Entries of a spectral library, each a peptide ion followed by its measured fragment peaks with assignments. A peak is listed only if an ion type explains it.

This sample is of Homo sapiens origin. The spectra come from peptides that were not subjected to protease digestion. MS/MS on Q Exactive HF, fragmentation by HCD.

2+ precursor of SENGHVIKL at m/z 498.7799
72.082	100	immonium V
84.045	16	immonium E-H2O
84.082	79	immonium K-NH3
86.097	62	immonium L/I
87.056	25	immonium N
102.056	31	immonium E
110.072	32	immonium H
132.102	19	y1
189.088	38	a2
217.083	26	b2
260.198	21	y2
294.156	6	internal-GHV
309.131	8	internal-NGH
388.147	5	b4
408.200	11	internal-NGHV
525.207	10	b5
596.281	6	a6
624.275	17	b6
737.356	9	b7
780.472	7	y7
Est. probability: 0.99

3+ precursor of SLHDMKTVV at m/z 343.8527
72.082	100	immonium V
74.061	4	immonium T
84.082	14	immonium K-NH3
86.097	25	immonium L/I
88.040	2	immonium D
104.054	2	immonium M
110.072	17	immonium H
118.087	30	y1
173.129	36	a2
183.114	2	b2-H2O
201.124	7	b2
215.140	3	y4-NH3 2+
225.099	4	internal-HD-CO
251.151	5	internal-LH
253.094	8	internal-HD
320.173	3	b3-H2O
338.183	5	b3
356.677	3	b6 2+
366.179	2	internal-LHD
384.135	2	internal-HDM
398.196	3	b7-H2O 2+
407.201	3	b7 2+
415.216	3	y7 2+
453.210	9	b4
512.229	2	internal-HDMK
584.250	3	b5
712.348	2	b6
Est. probability: 0.99

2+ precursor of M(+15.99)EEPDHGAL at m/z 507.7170
84.045	32	immonium E-H2O
86.097	100	immonium L/I
88.040	9	immonium D
102.056	37	immonium E
110.072	94	immonium H
132.103	48	y1
203.140	10	y2
213.088	19	b2-CH4SO
249.091	31	a2
259.076	21	b2-H2O
277.086	38	b2
305.155	10	y6 2+
342.131	25	b3-CH4SO
350.147	10	internal-PDH
397.221	25	y4
406.130	25	b3
406.650	19	b7 2+
475.715	25	prec-CH4SO 2+
478.208	17	internal-PDHGA
591.291	10	y6-H2O
609.301	61	y6
720.333	22	y7-H2O
Est. probability: 0.99

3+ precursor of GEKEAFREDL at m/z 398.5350
84.045	5	immonium E-H2O
84.082	23	immonium K-NH3
86.097	100	immonium L/I
88.040	2	immonium D
102.056	5	immonium E
112.088	3	immonium R-NH3
120.081	21	immonium F
132.103	18	y1
159.077	11	a2
187.072	6	b2
286.153	3	internal-RE
401.180	3	internal-RED
409.712	2	b7 2+
426.202	2	b4-H2O
444.211	3	b4
504.261	2	y8 2+
515.246	2	b5
522.743	3	b9-H2O 2+
531.749	9	b9 2+
532.276	2	y4
548.247	4	internal-FRED
679.342	3	y5
879.423	2	y7
Est. probability: 0.99

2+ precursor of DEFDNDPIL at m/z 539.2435
84.045	4	immonium E-H2O
86.097	100	immonium L/I
87.056	2	immonium N
88.040	3	a1
102.056	4	immonium E
120.081	15	immonium F
132.102	36	y1
183.150	9	internal-PI-CO
211.145	4	internal-PI
217.083	15	a2
245.078	17	b2
245.187	3	y2
263.104	3	internal-FD
326.173	2	internal-DPI
327.131	2	internal-NDP
342.240	3	y3
345.106	2	internal-DND
392.147	3	b3
492.174	9	internal-FDND
507.175	3	b4
621.216	2	b5
718.230	4	b6-H2O
719.221	3	b6-NH3
736.244	7	b6
833.300	2	b7
Est. probability: 0.99

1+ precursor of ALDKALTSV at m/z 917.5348
72.082	4	immonium V
84.082	59	immonium K-NH3
86.097	16	immonium L/I
157.134	14	a2
185.129	25	b2
205.119	3	y2
244.130	63	internal-DK
286.177	4	internal-ALT
300.156	17	b3
313.226	6	internal-KAL
315.167	16	internal-DKA
357.214	8	internal-LDK
400.258	4	a4
410.241	8	b4-H2O
411.226	3	b4-NH3
414.272	5	internal-KALT
428.252	52	b4
471.294	14	a5
481.279	51	b5-H2O
499.289	100	b5
584.380	14	a6
594.361	5	b6-H2O
612.374	66	b6
618.384	11	y6
685.428	5	a7
695.411	14	b7-H2O
713.421	27	b7
733.411	7	y7
782.442	5	b8-H2O
800.454	11	b8
899.520	4	prec-H2O
Est. probability: 0.99